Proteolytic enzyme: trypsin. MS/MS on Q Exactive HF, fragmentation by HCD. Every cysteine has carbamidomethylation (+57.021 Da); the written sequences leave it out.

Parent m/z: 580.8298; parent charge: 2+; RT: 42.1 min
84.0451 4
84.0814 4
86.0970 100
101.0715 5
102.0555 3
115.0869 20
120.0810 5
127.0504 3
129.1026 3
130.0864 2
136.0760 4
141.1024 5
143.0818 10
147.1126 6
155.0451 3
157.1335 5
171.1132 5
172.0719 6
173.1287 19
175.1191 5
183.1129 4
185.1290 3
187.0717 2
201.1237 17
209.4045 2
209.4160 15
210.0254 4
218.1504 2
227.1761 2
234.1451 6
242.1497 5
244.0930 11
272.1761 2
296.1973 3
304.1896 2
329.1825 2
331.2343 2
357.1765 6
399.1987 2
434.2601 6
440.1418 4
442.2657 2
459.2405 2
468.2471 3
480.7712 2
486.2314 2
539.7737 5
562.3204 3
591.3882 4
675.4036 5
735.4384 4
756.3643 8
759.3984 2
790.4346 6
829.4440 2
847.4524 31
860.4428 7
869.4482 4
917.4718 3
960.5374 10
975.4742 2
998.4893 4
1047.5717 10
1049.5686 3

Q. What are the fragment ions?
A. Imm-L/I = 86.10, y8 = 847.45, a2 = 173.13, b2 = 201.12, y9 = 960.54, y10 = 1047.57, internal DLQ = 357.18, y2 = 234.15, y7 = 790.43, y4 = 434.26, y1 = 147.11, y6 = 675.40, internal IG = 171.11, Imm-Q = 101.07, internal LQ = 242.15, b2-H2O = 183.11, Imm-K-NH3 = 84.08, Imm-Q-NH3 = 84.05, y5 = 562.32, b3-H2O = 296.20, y1-H2O = 129.10, b5-H2O = 468.25, internal QTV = 329.18, internal LQTV = 442.27, y1-NH3 = 130.09, y8-H2O = 829.44, y9^2 = 480.77

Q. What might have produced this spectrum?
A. LSIGDLQTVSK
How sure: 0.99

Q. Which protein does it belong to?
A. Helicase of the snf2/rad54 family (sll1366, P74552), residues 509 to 519.

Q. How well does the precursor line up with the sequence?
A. Referenced to the computed m/z of 580.8297, the error is +0.2 ppm.

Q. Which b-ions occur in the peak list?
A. b2.

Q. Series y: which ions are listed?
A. y1, y2, y4, y5, y6, y7, y8, y9 and y10.